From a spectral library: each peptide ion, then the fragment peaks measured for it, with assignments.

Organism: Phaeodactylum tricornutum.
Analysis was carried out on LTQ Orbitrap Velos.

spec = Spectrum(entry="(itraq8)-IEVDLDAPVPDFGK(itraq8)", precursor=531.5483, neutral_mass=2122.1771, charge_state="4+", msms=[(100.835, 48), (101.047, 54), (102.055, 83, "Imm-E"), (107.821, 56), (109.054, 58), (111.080, 202), (124.133, 58), (126.728, 61), (129.102, 110), (131.029, 59), (133.086, 122), (135.073, 55), (135.514, 63), (145.100, 84), (148.855, 53), (152.392, 63), (153.110, 96), (157.097, 119), (158.081, 74), (161.110, 100), (169.133, 444, "int PV-CO"), (169.148, 56), (175.711, 67), (178.938, 56), (185.092, 203, "int PD-CO"), (197.128, 143, "int PV"), (197.695, 59), (201.123, 199, "int EV-CO"), (201.182, 173), (209.490, 56), (212.133, 54), (213.087, 499, "int PD"), (215.103, 134, "int VD"), (219.193, 179), (229.118, 247, "int EV"), (276.577, 58), (284.124, 138, "int DAP"), (305.202, 59), (305.214, 167, "intact tag"), (326.136, 112, "int EVD-H2O"), (328.783, 58), (332.161, 72), (344.145, 310, "int EVD"), (360.154, 71, "int PDF"), (370.883, 102), (375.783, 61), (381.218, 87), (390.294, 94, "a1"), (410.566, 61), (412.015, 63), (416.423, 62), (417.172, 75, "int PDFG"), (418.293, 572, "b1"), (433.743, 79), (434.245, 869, "y5++"), (451.314, 285, "y1"), (507.859, 50), (507.871, 50), (508.335, 620, "y2"), (512.234, 76), (512.995, 67), (519.340, 81, "a2"), (547.335, 824, "b2"), (567.729, 75), (586.736, 79), (619.798, 63), (624.620, 58), (636.011, 68), (641.680, 51), (646.405, 319, "b3"), (654.403, 76), (655.404, 548, "y3"), (657.837, 59), (730.353, 58), (744.289, 59), (761.430, 999, "b4"), (770.429, 426, "y4"), (832.780, 62), (867.484, 985, "y5"), (877.340, 71), (900.606, 73), (908.520, 60), (938.223, 56), (989.543, 582, "b6"), (1032.465, 65), (1060.580, 420, "b7"), (1087.390, 64), (1120.929, 67), (1129.798, 66), (1620.015, 71), (1817.620, 161), (1859.965, 142), (1955.901, 54), (1956.966, 109), (1962.452, 79), (1962.877, 98)])
Confidence: 0.99

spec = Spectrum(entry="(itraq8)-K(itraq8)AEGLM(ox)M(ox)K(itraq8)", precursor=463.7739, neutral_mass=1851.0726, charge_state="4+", msms=[(110.071, 19), (139.087, 21), (141.093, 80), (141.102, 31), (143.100, 23), (143.109, 20), (145.100, 29), (145.110, 34), (147.110, 53), (153.106, 114), (153.111, 69), (157.097, 109), (158.081, 81), (159.104, 68), (160.088, 37), (161.111, 71), (162.095, 68), (162.114, 80), (163.098, 78), (163.111, 17), (170.100, 18), (180.102, 21), (185.092, 18), (201.183, 111), (203.085, 27), (203.184, 95), (205.190, 18), (219.194, 118), (221.194, 141), (223.200, 21), (258.109, 28, "int AEG"), (267.680, 88, "y2-CH4SO++"), (295.078, 16), (299.679, 47, "y2++"), (305.204, 61), (305.215, 33, "intact tag"), (309.198, 53), (313.198, 29), (316.168, 19), (322.233, 49), (332.207, 64), (341.197, 77, "y3-CH4SO++"), (355.257, 20), (368.755, 28), (369.255, 228, "b1++"), (373.197, 105, "y3++"), (388.283, 29), (390.777, 27), (397.578, 20), (404.775, 154, "b2++"), (415.928, 58), (419.247, 19), (420.520, 24), (427.272, 23), (427.520, 24), (431.523, 72), (431.774, 474), (432.024, 293), (436.272, 29), (443.273, 28), (443.521, 29), (447.772, 276, "p-CH4SO++++"), (448.024, 149, "p-CH4SO++++ M+1"), (451.314, 364, "y1"), (455.298, 36), (461.298, 18), (468.798, 25), (469.296, 205, "b3++"), (473.962, 24), (474.295, 30), (483.808, 22), (488.801, 29, "b4-H2O++"), (495.293, 23), (497.307, 113), (497.807, 999, "b4++"), (501.963, 19), (506.318, 36), (526.659, 37), (531.347, 29), (534.351, 182, "y2-CH4SO"), (539.853, 33), (540.352, 320), (545.347, 27, "b5-H2O++"), (547.992, 29), (553.850, 99), (554.349, 734, "b5++"), (562.860, 22), (595.866, 61), (598.349, 219, "y2"), (604.381, 35), (604.881, 38), (617.392, 20), (627.867, 192, "b6++"), (646.390, 40), (677.900, 44), (681.389, 41, "y3-CH4SO"), (690.406, 36), (709.898, 29), (745.385, 27, "y3"), (803.491, 24)])
Confidence: 0.99